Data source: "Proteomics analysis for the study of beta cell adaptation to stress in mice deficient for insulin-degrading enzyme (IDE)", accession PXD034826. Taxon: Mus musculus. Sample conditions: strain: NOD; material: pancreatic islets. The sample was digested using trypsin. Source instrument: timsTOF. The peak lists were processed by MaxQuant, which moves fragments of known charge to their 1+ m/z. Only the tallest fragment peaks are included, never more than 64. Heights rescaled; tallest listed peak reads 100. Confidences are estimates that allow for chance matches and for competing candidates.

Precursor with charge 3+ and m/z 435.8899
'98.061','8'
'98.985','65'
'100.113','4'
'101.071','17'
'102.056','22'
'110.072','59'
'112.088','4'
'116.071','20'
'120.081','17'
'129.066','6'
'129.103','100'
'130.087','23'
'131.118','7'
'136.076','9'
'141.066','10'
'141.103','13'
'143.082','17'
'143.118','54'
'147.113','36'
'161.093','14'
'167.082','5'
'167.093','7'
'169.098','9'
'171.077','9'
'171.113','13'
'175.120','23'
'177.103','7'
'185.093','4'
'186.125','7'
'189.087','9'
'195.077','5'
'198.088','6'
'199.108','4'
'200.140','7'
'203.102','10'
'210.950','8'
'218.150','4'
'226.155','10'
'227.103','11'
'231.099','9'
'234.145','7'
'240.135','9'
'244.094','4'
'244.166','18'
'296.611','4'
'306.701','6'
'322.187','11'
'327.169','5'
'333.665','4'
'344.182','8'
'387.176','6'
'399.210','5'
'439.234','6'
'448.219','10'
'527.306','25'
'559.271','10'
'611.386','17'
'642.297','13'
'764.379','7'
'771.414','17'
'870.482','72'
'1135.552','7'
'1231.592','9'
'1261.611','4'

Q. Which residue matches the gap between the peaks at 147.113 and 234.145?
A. Measured gap 87.032 versus residue mass 87.032: a match to serine (S).

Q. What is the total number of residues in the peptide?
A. Length: 11 residues.

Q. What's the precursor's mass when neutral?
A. Using (m/z − 1.00728) × 3, the mass is 1304.648 Da.

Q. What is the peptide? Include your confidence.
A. AVEELHQQHSK
Conf.: very high

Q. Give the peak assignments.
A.
immonium Q	101.07
immonium E	102.06
immonium H	110.07
y1-H2O	129.10
y1-NH3	130.09
a2	143.12
y1	147.11
b2	171.11
y3-H2O^2	177.10
y2	234.15
y7^2	439.23
y9-H2O^2	559.27
y6	764.38
y9	1135.55

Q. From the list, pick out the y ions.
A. y1, y2, y6, y7 and y9.

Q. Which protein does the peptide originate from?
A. Golgb1 protein (Golgb1, B2RWW2), residues 2386 to 2396.